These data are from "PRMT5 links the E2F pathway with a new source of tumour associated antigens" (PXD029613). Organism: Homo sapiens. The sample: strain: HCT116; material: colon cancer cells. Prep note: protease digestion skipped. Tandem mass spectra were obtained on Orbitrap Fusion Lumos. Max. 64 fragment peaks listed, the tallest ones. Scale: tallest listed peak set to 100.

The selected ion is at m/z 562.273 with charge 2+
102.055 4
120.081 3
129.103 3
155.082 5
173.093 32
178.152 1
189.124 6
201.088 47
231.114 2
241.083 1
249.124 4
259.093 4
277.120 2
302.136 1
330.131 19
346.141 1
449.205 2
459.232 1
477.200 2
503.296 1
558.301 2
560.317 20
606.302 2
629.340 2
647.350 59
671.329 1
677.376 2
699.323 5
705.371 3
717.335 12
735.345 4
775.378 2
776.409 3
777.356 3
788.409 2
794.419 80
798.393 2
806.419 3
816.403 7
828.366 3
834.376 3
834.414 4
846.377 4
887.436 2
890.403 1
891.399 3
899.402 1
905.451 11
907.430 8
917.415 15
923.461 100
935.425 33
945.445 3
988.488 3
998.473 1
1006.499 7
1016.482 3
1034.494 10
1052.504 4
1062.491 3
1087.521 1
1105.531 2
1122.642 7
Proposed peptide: AEEFSGRGTVA
Reliability: 0.99
Other contenders: nothing close
PTMs: none; Chemical formula: C47H74N14O18; Calculated mass: 1122.5306 Da; Intensity explained: 83%; Bonds covered: 10 of 10; Source protein: Cytochrome P450 2S1 (CYP2S1, Q96SQ9); Position in protein: 95-105; Protein's organism: Homo sapiens
Fragment assignments: immonium E (102.055); immonium F (120.081); a2 (173.093); y2 (189.124); b2 (201.088); internal EE-H2O (241.083); internal EF-CO (249.124); internal EE (259.093); internal EF (277.120); a3 (302.136); b3 (330.131); a4 (449.205); b4 (477.200); y5 (503.296); y6 (560.317); y7-H2O (629.340); y7 (647.350); y8-H2O (776.409); b7 (777.356); y8 (794.419); b8 (834.376); y9-H2O (905.451); a9 (907.430); b9-H2O (917.415); y9 (923.461); b9 (935.425); a10 (1006.499); b10-H2O (1016.482); b10 (1034.494); y10 (1052.504)